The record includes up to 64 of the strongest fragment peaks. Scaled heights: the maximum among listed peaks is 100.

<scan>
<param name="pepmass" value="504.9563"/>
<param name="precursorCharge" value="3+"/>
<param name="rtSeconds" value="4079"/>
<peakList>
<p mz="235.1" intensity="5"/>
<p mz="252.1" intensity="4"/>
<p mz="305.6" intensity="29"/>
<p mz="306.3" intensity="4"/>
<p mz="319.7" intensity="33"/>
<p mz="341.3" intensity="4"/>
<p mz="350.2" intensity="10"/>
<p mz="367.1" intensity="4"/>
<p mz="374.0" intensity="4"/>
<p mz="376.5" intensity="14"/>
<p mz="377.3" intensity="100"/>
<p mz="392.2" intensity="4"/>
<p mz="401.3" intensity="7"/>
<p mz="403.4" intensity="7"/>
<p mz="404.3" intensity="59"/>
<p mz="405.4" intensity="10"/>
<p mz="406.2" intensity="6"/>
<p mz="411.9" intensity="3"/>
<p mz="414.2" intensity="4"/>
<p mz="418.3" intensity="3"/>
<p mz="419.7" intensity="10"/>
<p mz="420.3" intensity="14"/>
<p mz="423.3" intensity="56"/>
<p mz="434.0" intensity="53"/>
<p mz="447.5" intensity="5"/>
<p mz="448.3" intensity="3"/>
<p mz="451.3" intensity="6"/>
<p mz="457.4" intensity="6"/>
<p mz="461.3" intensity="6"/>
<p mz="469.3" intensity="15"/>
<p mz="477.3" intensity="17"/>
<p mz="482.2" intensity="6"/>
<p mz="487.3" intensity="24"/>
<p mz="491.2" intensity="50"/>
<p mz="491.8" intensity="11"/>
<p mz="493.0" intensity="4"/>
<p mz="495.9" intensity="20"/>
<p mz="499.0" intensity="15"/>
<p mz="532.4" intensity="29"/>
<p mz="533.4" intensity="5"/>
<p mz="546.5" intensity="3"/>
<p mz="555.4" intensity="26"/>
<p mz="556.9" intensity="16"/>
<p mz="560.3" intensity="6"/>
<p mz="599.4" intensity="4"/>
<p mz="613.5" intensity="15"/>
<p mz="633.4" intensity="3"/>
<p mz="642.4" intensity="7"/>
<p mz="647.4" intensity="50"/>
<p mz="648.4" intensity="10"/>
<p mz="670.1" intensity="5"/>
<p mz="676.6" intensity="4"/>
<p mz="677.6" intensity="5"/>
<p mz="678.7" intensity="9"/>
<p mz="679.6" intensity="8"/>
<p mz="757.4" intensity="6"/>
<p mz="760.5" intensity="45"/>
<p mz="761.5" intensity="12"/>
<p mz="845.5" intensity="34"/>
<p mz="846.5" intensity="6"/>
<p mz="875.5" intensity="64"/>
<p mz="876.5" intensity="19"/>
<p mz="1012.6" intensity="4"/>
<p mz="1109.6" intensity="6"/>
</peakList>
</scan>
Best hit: [+304.2071]-VPHDLDMLLR, 0.99
Modifications: a TMTpro tag on the N-terminus
Formula: C61[13C]7H114N16[15N]2O18S
Matched intensity: 61%
Bond coverage: 9 of 9
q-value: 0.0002
Taxon: Homo sapiens
Measured neutral mass: 1511.847 Da
Residues the ladder does not order: none
What each peak is: [(319.7, "b3 2+"), (377.3, "b4 2+"), (401.3, "y3"), (404.3, "b1"), (405.4, "b1 iso1"), (434.0, "b5 2+"), (491.2, "b6 2+"), (499.0, "parent-H2O 3+"), (532.4, "y4"), (533.4, "y4 iso1"), (555.4, "y9 2+"), (556.9, "b7 2+"), (613.5, "b8 2+"), (647.4, "y5"), (648.4, "y5 iso1"), (670.1, "b9 2+"), (760.5, "y6"), (761.5, "y6 iso1"), (875.5, "y7"), (876.5, "y7 iso1"), (1012.6, "y8"), (1109.6, "y9")]

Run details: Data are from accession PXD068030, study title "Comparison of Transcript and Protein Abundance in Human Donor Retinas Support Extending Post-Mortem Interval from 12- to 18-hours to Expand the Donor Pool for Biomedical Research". This sample is of Homo sapiens origin. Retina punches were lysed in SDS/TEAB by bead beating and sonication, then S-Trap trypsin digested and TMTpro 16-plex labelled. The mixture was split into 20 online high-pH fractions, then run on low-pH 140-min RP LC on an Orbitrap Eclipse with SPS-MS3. Conditions of this sample: material: retina (macular punch inferior to fovea); mixed in multiplex: post-mortem interval 12 h and 18 h, 7 donors; fraction: high pH fraction 27% acetonitrile. enzyme=trypsin. Run on Orbitrap Eclipse, fragmented with CID. Fragment masses are of low resolution, good to about 0.5 m/z.